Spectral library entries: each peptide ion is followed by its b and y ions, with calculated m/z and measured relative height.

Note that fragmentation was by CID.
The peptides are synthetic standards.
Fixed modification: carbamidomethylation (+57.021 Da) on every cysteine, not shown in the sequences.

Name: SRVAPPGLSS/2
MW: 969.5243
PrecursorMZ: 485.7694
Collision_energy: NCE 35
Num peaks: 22
193.082 14 y2
244.140 1 b2
256.153 1 b5++
304.679 1 b6++
306.166 1 y3
333.190 1 b7++
343.209 1 b3
363.187 1 y4
389.732 32 b8++
414.246 40 b4
433.248 100 b9++
442.253 1 y9++
460.240 4 y5
511.299 4 b5
557.293 39 y6
608.352 1 b6
628.330 1 y7
665.373 4 b7
727.398 1 y8
778.457 50 b8
865.489 1 b9
883.500 1 y9

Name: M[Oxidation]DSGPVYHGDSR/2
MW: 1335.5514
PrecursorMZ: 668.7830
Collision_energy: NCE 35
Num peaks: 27
262.151 78 y2
263.070 10 b2
350.102 3 b3
377.178 2 y3
407.123 3 b4
417.199 1 y7++
434.199 16 y4
452.187 1 b8++
465.725 8 y8++
494.236 12 y9++
504.176 3 b5
537.752 80 y10++
538.211 80 b10++
571.258 51 y5
595.265 3 y11++
603.244 13 b6
734.322 48 y6
766.308 13 b7
833.390 2 y7
903.367 22 b8
930.443 18 y8
960.388 1 b9
987.464 19 y9
1074.496 11 y10
1075.415 100 b10
1162.447 1 b11
1189.523 2 y11

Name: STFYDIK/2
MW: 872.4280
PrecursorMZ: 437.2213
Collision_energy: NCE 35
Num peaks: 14
147.113 2 y1
189.087 32 b2
260.197 28 y2
269.647 1 y4++
336.155 2 b3
343.181 8 y5++
375.224 3 y3
393.705 2 y6++
499.219 1 b4
538.287 20 y4
614.246 15 b5
685.356 100 y5
727.330 3 b6
786.403 1 y6

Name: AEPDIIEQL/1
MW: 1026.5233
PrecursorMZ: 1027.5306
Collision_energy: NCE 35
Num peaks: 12
298.140 1 b3
389.203 1 y3
413.167 1 b4
502.287 4 y4
526.251 10 b5
615.371 4 y5
639.335 40 b6
730.398 1 y6
768.377 37 b7
827.451 100 y7
896.436 59 b8
956.494 1 y8

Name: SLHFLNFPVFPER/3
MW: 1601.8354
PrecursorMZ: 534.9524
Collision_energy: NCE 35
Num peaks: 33
175.119 6 y1
201.111 3 y3++
201.123 3 b2
243.129 3 b4++
274.645 8 y4++
304.162 1 y2
324.179 1 y5++
338.182 1 b3
356.692 1 b6++
372.706 100 y6++
401.214 19 y3
430.227 26 b7++
446.240 12 y7++
478.753 26 b8++
485.251 2 b4
503.261 8 y8++
528.287 22 b9++
548.283 43 y4
598.335 2 b5
601.821 20 b10++
633.338 2 y10++
647.351 18 y5
650.348 1 b11++
701.867 4 y11++
712.378 8 b6
714.869 2 b12++
744.404 52 y6
859.446 42 b7
891.472 1 y7
956.499 1 b8
1005.515 1 y8
1055.567 3 b9
1202.636 1 b10

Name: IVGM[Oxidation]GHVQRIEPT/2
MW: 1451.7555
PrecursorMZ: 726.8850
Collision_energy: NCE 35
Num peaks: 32
213.160 1 b2
217.118 10 y2
270.181 1 b3
306.152 1 b6++
346.161 2 y3
372.206 1 y6++
417.217 1 b4
459.245 1 y4
474.238 1 b5
490.270 2 y8++
497.766 6 b9++
518.780 2 y9++
554.308 12 b10++
592.298 3 y10++
611.297 7 b6
615.346 9 y5
618.830 100 b11++
620.809 24 y11++
667.356 16 b12++
670.343 10 y12++
710.365 10 b7
743.405 13 y6
838.424 9 b8
842.473 8 y7
979.532 4 y8
994.525 4 b9
1036.553 6 y9
1107.609 16 b10
1183.589 1 y10
1236.652 43 b11
1240.610 3 y11
1339.679 1 y12

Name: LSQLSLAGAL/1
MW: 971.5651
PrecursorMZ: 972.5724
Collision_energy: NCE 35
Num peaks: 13
329.182 2 b3
331.198 1 y4
442.266 5 b4
444.282 4 y5
529.298 5 b5
531.314 11 y6
642.382 19 b6
644.398 21 y7
713.419 44 b7
770.441 17 b8
772.456 16 y8
841.478 100 b9
859.488 7 y9

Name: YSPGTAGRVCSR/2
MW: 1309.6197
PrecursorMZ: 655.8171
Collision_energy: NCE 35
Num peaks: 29
251.103 4 b2
262.151 3 y2
348.155 1 b3
395.696 2 b8++
403.208 7 y7++
405.177 4 b4
422.182 11 y3
445.230 10 b9++
453.732 3 y8++
482.243 6 y9++
506.225 2 b5
521.250 25 y4
525.245 4 b10++
530.769 100 y10++
568.761 4 b11++
574.285 18 y11++
577.262 5 b6
634.283 43 b7
677.351 1 y5
734.373 3 y6
790.384 12 b8
805.410 2 y7
889.453 18 b9
906.457 1 y8
963.479 2 y9
1049.483 7 b10
1060.532 5 y10
1136.515 15 b11
1147.564 1 y11

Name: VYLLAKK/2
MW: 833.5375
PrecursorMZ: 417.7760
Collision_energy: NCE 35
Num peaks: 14
147.113 3 y1
263.139 34 b2
275.208 2 y2
286.710 2 y5++
344.723 1 b6++
346.245 10 y3
368.242 8 y6++
376.223 11 b3
459.329 26 y4
489.307 3 b4
560.344 6 b5
572.413 100 y5
688.439 2 b6
735.476 16 y6